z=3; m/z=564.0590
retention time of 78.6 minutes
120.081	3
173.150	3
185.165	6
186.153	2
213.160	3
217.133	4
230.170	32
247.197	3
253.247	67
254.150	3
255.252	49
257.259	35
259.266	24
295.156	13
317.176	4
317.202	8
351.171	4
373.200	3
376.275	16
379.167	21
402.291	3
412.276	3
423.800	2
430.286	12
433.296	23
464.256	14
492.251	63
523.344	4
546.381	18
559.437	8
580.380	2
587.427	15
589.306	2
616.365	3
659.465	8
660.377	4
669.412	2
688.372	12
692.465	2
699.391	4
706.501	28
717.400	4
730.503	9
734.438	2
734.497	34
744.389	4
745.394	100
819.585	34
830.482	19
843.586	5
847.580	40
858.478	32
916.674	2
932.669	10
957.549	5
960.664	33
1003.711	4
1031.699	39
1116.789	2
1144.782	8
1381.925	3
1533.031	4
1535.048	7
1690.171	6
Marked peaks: 847.580 -> b3, 1031.699 -> b5, 819.585 -> a3, 734.497 -> b2, 960.664 -> b4, 230.170 -> intact tag, 706.501 -> a2, 433.296 -> y2, 546.381 -> y3, 376.275 -> y1, 587.427 -> b1, 932.669 -> a4, 730.503 -> y5, 559.437 -> a1, 1144.782 -> b6, 659.465 -> y4, 843.586 -> y6, 1003.711 -> a5, 120.081 -> immonium F, 1116.789 -> a6
Proposed sequence: (+229.16)-K(+229.16)FILALLGK(+229.16) - 0.99
Mods: a TMT 6/10/11-plex tag on the N-terminus, a TMT 6/10/11-plex tag on K1 and a TMT 6/10/11-plex tag on K9
Formula: C74[13C]12H147N14[15N]3O16
Error: +1.6 ppm
Explained intensity: 39%
Backbone bonds with an ion: 8 of 8
Source protein: Annexin (KIW84_056064, A0A9D4WX61)
Residues: 305-313
Protein's organism: Pisum sativum

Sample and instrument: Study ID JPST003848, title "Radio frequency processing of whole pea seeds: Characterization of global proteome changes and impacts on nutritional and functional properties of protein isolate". Sample from Lathyrus oleraceus subsp. oleraceus. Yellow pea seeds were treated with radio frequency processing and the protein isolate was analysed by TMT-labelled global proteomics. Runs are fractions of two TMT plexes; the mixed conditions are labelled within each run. Conditions of this sample: material: seed protein isolate. Cleavage enzyme: trypsin. Acquired on Q Exactive.